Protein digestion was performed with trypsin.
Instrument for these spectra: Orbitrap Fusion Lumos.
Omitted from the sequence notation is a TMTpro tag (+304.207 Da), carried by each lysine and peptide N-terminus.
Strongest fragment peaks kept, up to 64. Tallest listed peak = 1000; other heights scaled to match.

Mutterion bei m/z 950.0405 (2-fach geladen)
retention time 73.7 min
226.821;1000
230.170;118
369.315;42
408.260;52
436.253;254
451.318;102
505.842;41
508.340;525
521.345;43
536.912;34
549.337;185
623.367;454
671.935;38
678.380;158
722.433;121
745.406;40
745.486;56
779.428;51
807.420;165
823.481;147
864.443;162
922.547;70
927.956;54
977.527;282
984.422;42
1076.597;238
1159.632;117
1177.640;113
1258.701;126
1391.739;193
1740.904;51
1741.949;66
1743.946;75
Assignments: 408.260 = a1, 436.253 = b1, 451.318 = y1, 508.340 = y2, 521.345 = a2, 549.337 = b2, 623.367 = y3, 678.380 = b3, 722.433 = y4, 779.428 = a4, 807.420 = b4, 823.481 = y5, 864.443 = b5, 922.547 = y6, 977.527 = b6, 1076.597 = b7, 1159.632 = b8-H2O, 1177.640 = b8, 1258.701 = b9-H2O, 1391.739 = b10
Call: MIEEGLVTVN(deam)GK
How sure: confident, 99%
Next best: none
Mods: deamidation on N10; Formula: C71[13C]14H145N15[15N]4O26S; Theoretical neutral mass: 1898.0680 Da; Error: -0.8 ppm; Cleavages seen: 11 of 11; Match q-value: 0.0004; Protein match: Putative pseudouridylate synthase (Bd3264, Q6MIA3); Protein positions: 1-12; Protein's organism: Bdellovibrio bacteriovorus; Precursor neutral mass: 1898.066 Da